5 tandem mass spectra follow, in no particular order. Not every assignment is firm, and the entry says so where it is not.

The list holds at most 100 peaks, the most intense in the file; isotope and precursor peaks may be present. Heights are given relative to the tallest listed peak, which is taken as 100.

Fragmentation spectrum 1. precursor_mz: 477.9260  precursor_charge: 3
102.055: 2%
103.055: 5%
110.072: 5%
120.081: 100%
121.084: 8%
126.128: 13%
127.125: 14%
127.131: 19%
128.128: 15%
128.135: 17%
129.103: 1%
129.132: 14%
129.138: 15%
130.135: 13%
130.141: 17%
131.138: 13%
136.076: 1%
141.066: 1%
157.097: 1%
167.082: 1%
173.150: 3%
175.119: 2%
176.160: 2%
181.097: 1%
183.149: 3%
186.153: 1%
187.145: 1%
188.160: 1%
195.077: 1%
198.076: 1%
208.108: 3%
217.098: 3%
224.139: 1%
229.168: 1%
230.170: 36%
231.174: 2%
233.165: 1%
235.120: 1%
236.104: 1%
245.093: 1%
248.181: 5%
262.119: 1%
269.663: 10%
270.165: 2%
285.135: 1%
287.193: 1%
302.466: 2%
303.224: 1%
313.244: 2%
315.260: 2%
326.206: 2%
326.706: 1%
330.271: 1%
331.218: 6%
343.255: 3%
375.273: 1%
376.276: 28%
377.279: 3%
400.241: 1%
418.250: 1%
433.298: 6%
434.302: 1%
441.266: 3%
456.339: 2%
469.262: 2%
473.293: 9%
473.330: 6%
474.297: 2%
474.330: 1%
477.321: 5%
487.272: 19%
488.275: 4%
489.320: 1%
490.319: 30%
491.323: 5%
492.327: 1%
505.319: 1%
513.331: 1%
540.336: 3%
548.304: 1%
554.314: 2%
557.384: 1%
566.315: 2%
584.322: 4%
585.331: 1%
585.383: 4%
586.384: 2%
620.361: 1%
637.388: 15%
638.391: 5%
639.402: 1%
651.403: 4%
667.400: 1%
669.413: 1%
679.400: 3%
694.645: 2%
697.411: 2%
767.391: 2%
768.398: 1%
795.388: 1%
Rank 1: [TMT6plex]-TSS[Phospho]PLFNK[TMT6plex] (75%); [TMT6plex]-TS[Phospho]SPLFNK[TMT6plex] (25%)
The fragments leave the site open.
Peak labels for the first candidate: immonium F at 120.081 | immonium F iso1 at 121.084 | reporter ion at 126.128 | reporter ion at 127.125 | reporter ion at 127.131 | reporter ion at 128.128 | reporter ion at 128.135 | reporter ion at 129.132 | reporter ion at 129.138 | reporter ion at 130.135 | reporter ion at 130.141 | reporter ion at 131.138 | cleaved tag at 230.170 | cleaved tag iso1 at 231.174 | internal FN at 262.119 | a1 at 303.224 | b1 at 331.218 | y1 at 376.276 | y1 iso1 at 377.279 | b2-H2O at 400.241 | b2 at 418.250 | y2-NH3 at 473.293 | y2-NH3 iso1 at 474.297 | b3-H3PO4 at 487.272 | b3-H3PO4 iso1 at 488.275 | y2 at 490.319 | y2 iso1 at 491.323 | y2 iso2 at 492.327 | b4-H3PO4 at 584.322 | b4-H3PO4 iso1 at 585.331 | y3-NH3 at 620.361 | y3 at 637.388 | y3 iso1 at 638.391 | y3 iso2 at 639.402 | b5-H3PO4 at 697.411 | a5 at 767.391 | a5 iso1 at 768.398 | b5 at 795.388

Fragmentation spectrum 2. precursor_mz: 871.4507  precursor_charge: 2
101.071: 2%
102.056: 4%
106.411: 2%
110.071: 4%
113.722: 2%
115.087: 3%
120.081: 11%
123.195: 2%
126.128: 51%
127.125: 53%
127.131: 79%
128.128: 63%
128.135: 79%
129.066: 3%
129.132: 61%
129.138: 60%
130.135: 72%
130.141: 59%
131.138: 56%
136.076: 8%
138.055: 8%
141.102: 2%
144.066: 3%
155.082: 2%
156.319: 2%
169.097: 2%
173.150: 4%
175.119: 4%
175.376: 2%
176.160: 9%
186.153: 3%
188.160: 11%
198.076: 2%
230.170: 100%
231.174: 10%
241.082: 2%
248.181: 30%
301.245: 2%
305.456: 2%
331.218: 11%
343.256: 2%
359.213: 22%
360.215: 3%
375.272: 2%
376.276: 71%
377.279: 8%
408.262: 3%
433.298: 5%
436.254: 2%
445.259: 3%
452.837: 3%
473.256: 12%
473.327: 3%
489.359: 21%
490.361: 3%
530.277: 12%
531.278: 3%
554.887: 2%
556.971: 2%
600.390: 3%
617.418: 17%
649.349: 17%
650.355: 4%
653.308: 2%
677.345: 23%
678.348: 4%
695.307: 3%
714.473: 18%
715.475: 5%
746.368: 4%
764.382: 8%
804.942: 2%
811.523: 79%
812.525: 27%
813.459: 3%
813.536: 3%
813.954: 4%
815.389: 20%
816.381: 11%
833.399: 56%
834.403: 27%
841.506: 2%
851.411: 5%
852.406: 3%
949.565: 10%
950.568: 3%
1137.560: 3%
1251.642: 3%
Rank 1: [TMT6plex]-ENGFSS[Phospho]PPQIK[TMT6plex] (98%)
Peak labels: immonium Q at 101.071 | immonium E at 102.056 | immonium F at 120.081 | reporter ion at 126.128 | reporter ion at 127.125 | reporter ion at 127.131 | reporter ion at 128.128 | reporter ion at 128.135 | reporter ion at 129.132 | reporter ion at 129.138 | reporter ion at 130.135 | reporter ion at 130.141 | reporter ion at 131.138 | cleaved tag at 230.170 | cleaved tag iso1 at 231.174 | a1 at 331.218 | b1 at 359.213 | b1 iso1 at 360.215 | y1 at 376.276 | y1 iso1 at 377.279 | internal PPQI at 436.254 | a2 at 445.259 | b2 at 473.256 | y2 at 489.359 | y2 iso1 at 490.361 | b3 at 530.277 | b3 iso1 at 531.278 | y3-NH3 at 600.390 | y3 at 617.418 | a4 at 649.349 | a4 iso1 at 650.355 | b4 at 677.345 | b4 iso1 at 678.348 | y4 at 714.473 | y4 iso1 at 715.475 | b5-H2O at 746.368 | b5 at 764.382 | y5 at 811.523 | y5 iso1 at 812.525 | y5 iso2 at 813.536 | b6-H3PO4 at 833.399 | b6-H3PO4 iso1 at 834.403 | y9-H2O at 1251.642

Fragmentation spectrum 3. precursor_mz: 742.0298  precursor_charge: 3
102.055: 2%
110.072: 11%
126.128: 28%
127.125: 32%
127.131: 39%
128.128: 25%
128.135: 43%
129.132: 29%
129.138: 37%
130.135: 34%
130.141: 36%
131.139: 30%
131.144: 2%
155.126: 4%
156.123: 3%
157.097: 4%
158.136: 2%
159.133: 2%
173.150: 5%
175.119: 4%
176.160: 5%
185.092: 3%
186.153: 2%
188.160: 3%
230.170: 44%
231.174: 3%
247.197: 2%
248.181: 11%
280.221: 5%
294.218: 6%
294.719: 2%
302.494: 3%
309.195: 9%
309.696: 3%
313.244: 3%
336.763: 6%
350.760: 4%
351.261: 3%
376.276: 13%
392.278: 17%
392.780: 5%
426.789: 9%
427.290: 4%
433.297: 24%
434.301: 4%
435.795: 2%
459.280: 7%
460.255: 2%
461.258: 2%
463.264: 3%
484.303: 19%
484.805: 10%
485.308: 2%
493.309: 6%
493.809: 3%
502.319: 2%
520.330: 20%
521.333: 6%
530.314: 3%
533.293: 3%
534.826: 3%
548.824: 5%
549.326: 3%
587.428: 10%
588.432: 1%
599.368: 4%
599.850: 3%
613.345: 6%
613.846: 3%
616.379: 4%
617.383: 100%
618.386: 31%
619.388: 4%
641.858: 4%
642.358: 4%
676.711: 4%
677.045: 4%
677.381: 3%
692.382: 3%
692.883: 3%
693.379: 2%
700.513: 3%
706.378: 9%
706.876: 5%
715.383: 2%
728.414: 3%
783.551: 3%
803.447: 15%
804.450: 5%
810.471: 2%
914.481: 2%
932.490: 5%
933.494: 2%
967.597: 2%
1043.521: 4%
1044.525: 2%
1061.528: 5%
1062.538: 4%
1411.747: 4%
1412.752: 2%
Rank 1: [TMT6plex]-K[TMT6plex]LT[Phospho]S[Phospho]DEEGEPSGK[TMT6plex] (99%)
Peak labels: immonium E at 102.055 | reporter ion at 126.128 | reporter ion at 127.125 | reporter ion at 127.131 | reporter ion at 128.128 | reporter ion at 128.135 | reporter ion at 129.132 | reporter ion at 129.138 | reporter ion at 130.135 | reporter ion at 130.141 | reporter ion at 131.139 | reporter ion at 131.144 | internal PS-CO at 157.097 | internal PS at 185.092 | cleaved tag at 230.170 | cleaved tag iso1 at 231.174 | b1++ at 294.218 | b1++ iso1 at 294.719 | y4++ at 309.195 | y4++ iso1 at 309.696 | b2++ at 350.760 | b2++ iso1 at 351.261 | y1 at 376.276 | b3-H3PO4++ at 392.278 | b3-H3PO4++ iso1 at 392.780 | y2 at 433.297 | y2 iso1 at 434.301 | y3-H2O at 502.319 | y3 at 520.330 | y3 iso1 at 521.333 | b5-H3PO4++ at 533.293 | b1 at 587.428 | b1 iso1 at 588.432 | y4-H2O at 599.368 | y4 at 617.383 | y4 iso1 at 618.386 | y4 iso2 at 619.388 | b2 at 700.513 | y5-H2O at 728.414 | b3-H3PO4 at 783.551 | y6 at 803.447 | y6 iso1 at 804.450 | y7-H2O at 914.481 | y7 at 932.490 | y7 iso1 at 933.494 | y8-H2O at 1043.521 | y8-H2O iso1 at 1044.525 | y8 at 1061.528 | y8 iso1 at 1062.538

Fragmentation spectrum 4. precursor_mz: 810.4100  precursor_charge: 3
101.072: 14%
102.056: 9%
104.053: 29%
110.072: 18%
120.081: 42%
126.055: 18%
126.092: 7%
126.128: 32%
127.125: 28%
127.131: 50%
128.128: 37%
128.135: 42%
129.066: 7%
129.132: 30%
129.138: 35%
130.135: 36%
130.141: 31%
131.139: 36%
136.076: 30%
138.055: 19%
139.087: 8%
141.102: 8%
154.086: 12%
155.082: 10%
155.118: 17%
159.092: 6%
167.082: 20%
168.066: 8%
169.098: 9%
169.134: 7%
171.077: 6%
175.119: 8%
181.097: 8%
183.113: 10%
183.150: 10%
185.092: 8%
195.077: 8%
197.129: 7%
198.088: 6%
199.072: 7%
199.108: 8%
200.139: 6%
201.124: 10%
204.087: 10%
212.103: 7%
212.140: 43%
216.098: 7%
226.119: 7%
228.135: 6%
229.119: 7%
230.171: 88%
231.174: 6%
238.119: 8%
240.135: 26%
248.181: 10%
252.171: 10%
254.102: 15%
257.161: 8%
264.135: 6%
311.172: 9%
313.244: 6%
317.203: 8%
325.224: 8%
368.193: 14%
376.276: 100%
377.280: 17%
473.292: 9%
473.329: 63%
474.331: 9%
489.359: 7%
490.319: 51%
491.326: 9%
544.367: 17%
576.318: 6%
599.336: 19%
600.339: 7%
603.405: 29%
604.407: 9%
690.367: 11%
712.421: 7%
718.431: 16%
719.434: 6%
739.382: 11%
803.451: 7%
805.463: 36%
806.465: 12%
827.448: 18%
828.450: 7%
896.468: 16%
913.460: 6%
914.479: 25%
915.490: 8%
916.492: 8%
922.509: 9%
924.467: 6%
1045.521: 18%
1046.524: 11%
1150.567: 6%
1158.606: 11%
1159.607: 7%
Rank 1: unidentified

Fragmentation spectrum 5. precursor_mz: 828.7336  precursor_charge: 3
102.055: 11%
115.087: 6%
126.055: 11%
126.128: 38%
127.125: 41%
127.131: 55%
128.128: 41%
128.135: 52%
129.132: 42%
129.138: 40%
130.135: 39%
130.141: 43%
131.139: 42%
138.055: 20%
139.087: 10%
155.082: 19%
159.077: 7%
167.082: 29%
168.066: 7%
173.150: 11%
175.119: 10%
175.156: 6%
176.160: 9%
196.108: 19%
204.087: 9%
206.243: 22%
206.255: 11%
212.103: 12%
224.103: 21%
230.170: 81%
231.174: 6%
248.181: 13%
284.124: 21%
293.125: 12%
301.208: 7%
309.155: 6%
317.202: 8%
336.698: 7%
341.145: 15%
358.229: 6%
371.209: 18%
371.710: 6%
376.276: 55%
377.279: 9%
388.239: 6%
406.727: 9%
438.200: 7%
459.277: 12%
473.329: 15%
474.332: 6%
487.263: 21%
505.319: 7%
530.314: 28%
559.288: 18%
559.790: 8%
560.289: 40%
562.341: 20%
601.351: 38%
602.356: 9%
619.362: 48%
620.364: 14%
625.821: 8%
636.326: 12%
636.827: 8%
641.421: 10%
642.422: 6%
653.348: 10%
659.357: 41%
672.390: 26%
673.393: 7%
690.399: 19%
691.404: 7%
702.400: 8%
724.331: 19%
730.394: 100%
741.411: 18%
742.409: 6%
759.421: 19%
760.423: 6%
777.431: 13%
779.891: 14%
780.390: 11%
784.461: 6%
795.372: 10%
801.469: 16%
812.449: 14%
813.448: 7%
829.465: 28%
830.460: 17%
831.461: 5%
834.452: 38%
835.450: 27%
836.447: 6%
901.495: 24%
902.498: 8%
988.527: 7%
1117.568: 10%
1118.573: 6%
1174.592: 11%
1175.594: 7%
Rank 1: no confident match

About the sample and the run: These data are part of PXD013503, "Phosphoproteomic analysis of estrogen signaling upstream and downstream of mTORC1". The sample analysed here came from Homo sapiens. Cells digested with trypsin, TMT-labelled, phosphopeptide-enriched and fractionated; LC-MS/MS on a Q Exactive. The data come from Q Exactive.